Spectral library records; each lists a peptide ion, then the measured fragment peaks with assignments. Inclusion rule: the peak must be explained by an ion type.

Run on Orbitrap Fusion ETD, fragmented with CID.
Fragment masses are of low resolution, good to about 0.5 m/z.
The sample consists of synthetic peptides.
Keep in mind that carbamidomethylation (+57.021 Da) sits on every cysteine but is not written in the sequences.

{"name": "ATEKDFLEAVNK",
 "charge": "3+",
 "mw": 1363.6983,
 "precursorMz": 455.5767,
 "ms2": [[560.33,999,"y5"],[596.84,674,"y10²⁺"],[431.33,638,"y4"],[403.28,346,"b7²⁺"],[692.36,320,"b6"],[467.92,285,"b8²⁺"],[360.23,247,"y3"],[561.31,243,"y5+i"],[503.45,217,"b9²⁺"],[394.38,202,"b7-H2O²⁺"],[805.37,197,"b7"],[432.27,154,"y4+i"],[449.61,140,"parent-H2O³⁺"],[587.83,135,"y10-H2O²⁺"],[261.19,125,"y2"],[647.25,109,"y11²⁺"],[337.44,107,"y6²⁺"],[693.32,102,"b6+i"],[532.48,101,"y9²⁺"],[173.09,97,"b2"],[806.40,76,"b7+i"],[542.32,66,"y5-H2O"],[361.22,45,"y3+i"],[412.25,32,"b4-H2O"],[145.11,32,"a2"],[673.45,31,"y6"],[934.50,30,"b8"],[243.14,29,"y2-H2O"],[284.16,28,"b3-H2O"],[342.22,25,"y3-H2O"],[545.32,25,"b5"]]}
Confidence: almost certain, 99%

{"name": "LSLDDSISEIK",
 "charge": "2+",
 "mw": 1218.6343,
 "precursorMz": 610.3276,
 "ms2": [[1019.51,999,"y9"],[601.26,778,"parent-H2O²⁺"],[906.49,769,"y8"],[510.42,440,"y9²⁺"],[791.46,412,"y7"],[476.24,310,"y4"],[1106.53,253,"y10"],[676.40,221,"y6"],[1020.52,210,"y9+i"],[429.33,172,"b4"],[201.13,155,"b2"],[544.41,148,"b5"],[907.46,140,"y8+i"],[296.23,128,"b3-H2O"],[589.32,118,"y5"],[1073.58,117,"b10"],[260.14,103,"y2"],[744.35,98,"b7"],[960.46,97,"b9"],[792.46,94,"y7+i"],[553.98,91,"y10²⁺"],[1055.50,83,"b10-H2O"],[726.38,83,"b7-H2O"],[1107.54,78,"y10+i"],[389.19,72,"y3"],[942.46,63,"b9-H2O"],[1088.64,54,"y10-H2O"],[677.36,50,"y6+i"],[371.21,46,"y3-H2O"],[545.35,44,"b5+i"],[477.20,42,"y4+i"],[590.38,34,"y5+i"],[813.41,34,"b8-H2O"],[961.46,33,"b9+i"],[831.43,33,"b8"]]}
Confidence: almost certain, 99%

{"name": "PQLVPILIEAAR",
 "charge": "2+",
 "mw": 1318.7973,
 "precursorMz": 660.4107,
 "ms2": [[882.58,999,"y8"],[438.28,321,"b4"],[339.26,227,"b3"],[1094.68,210,"y10"],[883.54,185,"y8+i"],[981.64,151,"y9"],[226.14,133,"b2"],[410.28,107,"a4"],[651.17,94,"parent-H2O²⁺"],[1095.67,51,"y10+i"],[439.21,38,"b4+i"],[559.42,32,"y5"],[982.62,31,"y9+i"],[446.32,24,"y4"],[761.50,15,"b7"],[874.59,15,"b8"],[648.40,12,"b6"],[560.33,11,"y5+i"]]}
Confidence: almost certain, 99%

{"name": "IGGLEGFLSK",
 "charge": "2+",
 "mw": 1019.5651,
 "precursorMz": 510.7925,
 "ms2": [[680.45,999,"y6"],[501.57,813,"parent-H2O²⁺"],[551.32,536,"y5"],[850.44,467,"y8"],[907.49,417,"y9"],[313.24,318,"a4"],[681.46,260,"y6+i"],[397.21,240,"y7²⁺"],[494.31,213,"y4"],[228.17,203,"b3"],[470.26,200,"b5"],[851.43,179,"y8+i"],[793.45,143,"y7"],[171.14,140,"b2"],[787.43,122,"b8"],[234.18,119,"y2"],[341.18,113,"b4"],[347.19,111,"y3"],[552.26,105,"y5+i"],[874.49,101,"b9"],[908.48,101,"y9+i"],[674.41,81,"b7"],[495.22,75,"y4+i"]]}
Confidence: almost certain, 99%